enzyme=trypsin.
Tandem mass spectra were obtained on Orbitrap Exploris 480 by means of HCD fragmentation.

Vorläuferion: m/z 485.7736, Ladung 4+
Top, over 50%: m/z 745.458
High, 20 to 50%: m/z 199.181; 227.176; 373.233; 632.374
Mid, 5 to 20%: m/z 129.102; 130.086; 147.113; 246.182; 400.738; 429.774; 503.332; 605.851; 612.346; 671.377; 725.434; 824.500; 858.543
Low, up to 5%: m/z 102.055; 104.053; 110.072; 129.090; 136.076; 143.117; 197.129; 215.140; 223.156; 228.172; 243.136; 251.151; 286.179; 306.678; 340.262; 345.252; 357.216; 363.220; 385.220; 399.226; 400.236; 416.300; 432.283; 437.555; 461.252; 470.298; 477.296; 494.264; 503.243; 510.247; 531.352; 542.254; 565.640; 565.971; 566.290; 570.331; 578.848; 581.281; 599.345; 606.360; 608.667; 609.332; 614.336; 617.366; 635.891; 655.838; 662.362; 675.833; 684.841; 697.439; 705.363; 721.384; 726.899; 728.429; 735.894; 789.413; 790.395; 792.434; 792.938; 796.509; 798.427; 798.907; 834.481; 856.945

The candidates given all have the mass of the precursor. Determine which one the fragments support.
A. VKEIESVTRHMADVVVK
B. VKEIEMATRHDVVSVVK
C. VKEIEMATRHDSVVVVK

B
Ion types: b and y; matched: 16 for A, 23 for B and 20 for C.

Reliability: almost certain
Fragment matches: {"147.113": "y1", "246.182": "y2", "345.252": "y3", "432.283": "y4", "531.352": "y5", "745.458": "y7", "373.233": "y7²⁺", "570.331": "y10²⁺", "605.851": "y11²⁺", "671.377": "y12²⁺", "735.894": "y13²⁺", "792.434": "y14²⁺", "856.945": "y15²⁺", "614.336": "y16³⁺", "228.172": "b2", "357.216": "b3", "470.298": "b4", "599.345": "b5", "655.838": "b11²⁺", "437.555": "b11³⁺", "705.363": "b12²⁺", "798.427": "b14²⁺", "565.640": "b15³⁺", "129.102": "y1-H2O", "130.086": "y1-NH3", "728.429": "y7-NH3", "662.362": "y12-H2O²⁺", "726.899": "y13-H2O²⁺", "789.413": "b14-H2O²⁺", "215.140": "internal EI-CO", "243.136": "internal EI", "286.179": "internal VVS", "510.247": "internal TRHD", "102.055": "immonium E", "104.053": "immonium M", "110.072": "immonium H", "565.971": "b15³⁺ isotope", "792.938": "y14²⁺ isotope"}
Probably co-isolated: IILESIRK, charge 2, m/z 486.32; its peaks: b2 227.176, b3 340.262, y3 416.300, y4 503.332, y5 632.374, y7 858.543